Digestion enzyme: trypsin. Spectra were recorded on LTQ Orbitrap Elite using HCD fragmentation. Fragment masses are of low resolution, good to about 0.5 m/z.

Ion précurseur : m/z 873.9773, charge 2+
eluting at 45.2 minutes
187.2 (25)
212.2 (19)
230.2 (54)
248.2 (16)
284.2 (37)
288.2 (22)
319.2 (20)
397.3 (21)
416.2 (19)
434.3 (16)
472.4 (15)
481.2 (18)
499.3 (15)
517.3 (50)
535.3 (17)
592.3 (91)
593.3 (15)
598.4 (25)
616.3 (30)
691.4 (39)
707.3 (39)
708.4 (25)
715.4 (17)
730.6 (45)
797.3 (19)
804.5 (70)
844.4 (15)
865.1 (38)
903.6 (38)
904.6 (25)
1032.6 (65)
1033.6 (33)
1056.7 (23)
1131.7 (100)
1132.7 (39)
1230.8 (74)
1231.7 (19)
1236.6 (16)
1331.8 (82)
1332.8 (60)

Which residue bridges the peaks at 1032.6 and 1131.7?
The distance between the peaks is 99.1, which fits the residue mass of valine (V), 99.1.

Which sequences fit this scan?
- DATKTVVEVLVGTDATK (prob. 0.99)

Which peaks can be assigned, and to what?
b_2	187.2
y_2	248.2
b_3	288.2
y_3	319.2
b_4	416.2
y_4	434.3
b_9^2+	472.4
b_5-H2O	499.3
b_5	517.3
y_5	535.3
y_6	592.3
y_6 iso1	593.3
b_6-H2O	598.4
b_6	616.3
y_7	691.4
b_7	715.4
y_14^2+	730.6
y_8	804.5
b_8	844.4
parent-H2O^2+	865.1
y_9	903.6
y_9 iso1	904.6
y_10	1032.6
y_10 iso1	1033.6
b_10	1056.7
y_11	1131.7
y_11 iso1	1132.7
y_12	1230.8
y_12 iso1	1231.7
y_13	1331.8
y_13 iso1	1332.8

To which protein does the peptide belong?
SLH domain-containing protein (Ccel_3398, B8I1Q1, Ruminiclostridium cellulolyticum), residues 196 to 212.

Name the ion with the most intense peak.
Identity of m/z 1131.7: y_11 - the last 11 residues (VEVLVGTDATK), charge 1+.

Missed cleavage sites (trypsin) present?
The missed-cleavage count is 1, with no cut after K4.